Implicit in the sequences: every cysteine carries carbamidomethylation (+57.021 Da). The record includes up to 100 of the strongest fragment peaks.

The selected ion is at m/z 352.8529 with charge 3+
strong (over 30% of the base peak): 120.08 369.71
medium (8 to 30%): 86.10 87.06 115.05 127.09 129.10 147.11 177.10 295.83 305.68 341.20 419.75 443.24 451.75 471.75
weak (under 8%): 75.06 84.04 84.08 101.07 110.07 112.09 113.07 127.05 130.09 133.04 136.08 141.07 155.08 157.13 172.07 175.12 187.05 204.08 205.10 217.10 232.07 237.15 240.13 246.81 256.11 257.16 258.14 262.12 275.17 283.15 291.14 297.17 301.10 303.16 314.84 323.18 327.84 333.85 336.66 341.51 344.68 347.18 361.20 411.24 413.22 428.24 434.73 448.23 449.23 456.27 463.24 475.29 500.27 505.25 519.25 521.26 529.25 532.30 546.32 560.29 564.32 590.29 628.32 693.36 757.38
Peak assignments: y(1) +R at 175.12, y(4)^2 +GR[Dimethyl]G at 237.15, y(5)^2 +H at 305.68, y(6)^2 +A at 341.20, y(7)^2 +G at 369.71, y(8)^2 +F at 443.24, y(8)^3 at 295.83, y(9)^2 +G at 471.75, y(9)^3 at 314.84, y(10)^2 +G at 500.27, y(10)^3 at 333.85, b(2) +GG at 115.05, b(3) +G at 172.07, y(4)-NH3 at 456.27, y(5)-NH3^2 at 297.17, y(7)-NH3^2 at 361.20, y(8)-NH3^2 at 434.73, y(9)-NH3^2 at 463.24, a(2) at 87.06, precursor-NH3^3 at 347.18, internal-GF-CO at 177.10, internal-GF at 205.10, internal-GGF at 262.12, imm(H) at 110.07, imm(R-NH3) at 112.09, imm(F) at 120.08
Sequence: GGGFGAHGR[Dimethyl]GR - 0.85
Mods: dimethylation on R9
Molecular formula: C44H69N19O12
Theoretical neutral mass: 1055.5373 Da
Share of listed intensity explained: 58%
Backbone bonds with an ion: 8 of 10
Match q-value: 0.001
Observed mass: 1055.537 Da
Order taken from the database: G8-G10

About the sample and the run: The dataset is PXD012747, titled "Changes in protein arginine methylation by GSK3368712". The specimen is from Homo sapiens. The study asks how inhibiting Type I protein arginine methyltransferases with GSK3368712 changes arginine methylation in cancer cell lines. Cells were treated with DMSO, GSK3368712, the PRMT5 inhibitor GSK3203591 or both for 4 days. Methylated peptides were enriched with antibodies against monomethyl, asymmetric dimethyl and symmetric dimethyl arginine. Proteins were subjected to digestion with trypsin. Peptides were fragmented with HCD.